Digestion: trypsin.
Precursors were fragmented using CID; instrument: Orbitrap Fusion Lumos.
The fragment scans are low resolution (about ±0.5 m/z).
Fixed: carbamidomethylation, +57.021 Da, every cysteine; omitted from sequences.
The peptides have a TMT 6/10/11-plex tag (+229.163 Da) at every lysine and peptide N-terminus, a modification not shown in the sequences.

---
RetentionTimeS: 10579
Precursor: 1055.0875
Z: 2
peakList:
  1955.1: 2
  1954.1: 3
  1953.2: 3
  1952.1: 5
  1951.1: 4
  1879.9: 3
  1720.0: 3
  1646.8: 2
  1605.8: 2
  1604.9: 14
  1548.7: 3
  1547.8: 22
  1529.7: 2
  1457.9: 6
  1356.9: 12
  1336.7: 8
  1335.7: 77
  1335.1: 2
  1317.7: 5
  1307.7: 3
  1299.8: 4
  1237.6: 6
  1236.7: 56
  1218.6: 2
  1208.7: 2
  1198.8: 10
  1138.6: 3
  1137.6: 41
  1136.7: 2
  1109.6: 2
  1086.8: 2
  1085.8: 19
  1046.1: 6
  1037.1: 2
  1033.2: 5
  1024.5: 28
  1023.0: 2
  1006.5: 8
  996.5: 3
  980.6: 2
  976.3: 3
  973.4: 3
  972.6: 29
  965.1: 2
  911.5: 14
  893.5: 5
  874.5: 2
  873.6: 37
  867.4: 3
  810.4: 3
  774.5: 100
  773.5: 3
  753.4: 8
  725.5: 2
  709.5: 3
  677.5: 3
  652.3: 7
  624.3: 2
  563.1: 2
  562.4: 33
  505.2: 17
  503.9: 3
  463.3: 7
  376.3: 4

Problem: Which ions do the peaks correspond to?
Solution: y1+ (376.3), y2+ (463.3), b2+ (505.2), y3+ (562.4), a3+ (624.3), b3+ (652.3), y4+ (677.5), b4+ (753.4), y5+ (774.5), b5+ (810.4), y6+ (873.6), y6+ 13C (874.5), b6-H2O+ (893.5), b6+ (911.5), y7+ (972.6), a7+ (996.5), b7-H2O+ (1006.5), b7+ (1024.5), precursor-H2O++ (1046.1), y8+ (1085.8), y8+ 13C (1086.8), a8+ (1109.6), b8+ (1137.6), b8+ 13C (1138.6), y9+ (1198.8), b9-H2O+ (1218.6), b9+ (1236.7), b9+ 13C (1237.6), y10+ (1299.8), a10+ (1307.7), b10-H2O+ (1317.7), b10+ (1335.7), b10+ 13C (1336.7), y11+ (1356.9), y12+ (1457.9), b12-H2O+ (1529.7), b12+ (1547.8), b12+ 13C (1548.7), y13+ (1604.9), y13+ 13C (1605.8), b13+ (1646.8), y14+ (1720.0)

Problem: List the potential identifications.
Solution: CDFTGTLIVVPDVSK - 99%

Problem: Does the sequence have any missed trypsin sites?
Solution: There are none.

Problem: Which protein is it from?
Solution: DNA replication licensing factor MCM6 (MCM6, Q14566), residues 242 to 256.

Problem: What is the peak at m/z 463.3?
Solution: The m/z 463.3 peak is y2+, meaning the last 2 residues (SK), charge 1+.